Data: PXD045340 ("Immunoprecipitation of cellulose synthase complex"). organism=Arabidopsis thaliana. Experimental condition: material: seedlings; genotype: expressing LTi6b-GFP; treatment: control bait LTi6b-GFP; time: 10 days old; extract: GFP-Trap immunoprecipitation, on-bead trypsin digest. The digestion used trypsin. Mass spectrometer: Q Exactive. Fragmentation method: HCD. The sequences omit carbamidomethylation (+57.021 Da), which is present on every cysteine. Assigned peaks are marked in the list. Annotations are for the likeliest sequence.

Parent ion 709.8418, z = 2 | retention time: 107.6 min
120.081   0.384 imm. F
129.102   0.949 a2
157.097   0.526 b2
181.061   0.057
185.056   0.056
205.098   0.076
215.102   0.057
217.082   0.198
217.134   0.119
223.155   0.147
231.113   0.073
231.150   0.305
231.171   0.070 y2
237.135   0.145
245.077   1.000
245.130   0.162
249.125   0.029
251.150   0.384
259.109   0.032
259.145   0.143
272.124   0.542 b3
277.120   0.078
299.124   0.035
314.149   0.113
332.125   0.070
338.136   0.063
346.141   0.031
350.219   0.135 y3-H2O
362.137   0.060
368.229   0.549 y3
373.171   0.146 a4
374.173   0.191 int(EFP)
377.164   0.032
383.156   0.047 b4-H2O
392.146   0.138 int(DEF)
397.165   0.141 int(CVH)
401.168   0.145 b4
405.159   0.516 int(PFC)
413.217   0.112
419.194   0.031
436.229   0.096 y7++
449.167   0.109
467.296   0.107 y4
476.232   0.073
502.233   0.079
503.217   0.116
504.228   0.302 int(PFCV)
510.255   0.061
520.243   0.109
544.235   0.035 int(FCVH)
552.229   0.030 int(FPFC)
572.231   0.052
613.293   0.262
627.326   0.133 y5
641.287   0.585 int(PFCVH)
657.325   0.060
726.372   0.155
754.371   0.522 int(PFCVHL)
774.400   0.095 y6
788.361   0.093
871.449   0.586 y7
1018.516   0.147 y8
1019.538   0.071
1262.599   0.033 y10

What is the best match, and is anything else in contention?
GVDEFPFCVHLV
ID confidence: 0.99
Other contenders: -

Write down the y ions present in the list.
y2, y3, y4, y5, y6, y7, y8 and y10.

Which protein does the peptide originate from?
Large ribosomal subunit protein uL16x (RPL10C, Q93W22), residues 42 to 53 (other genes whose proteins hold it: 4).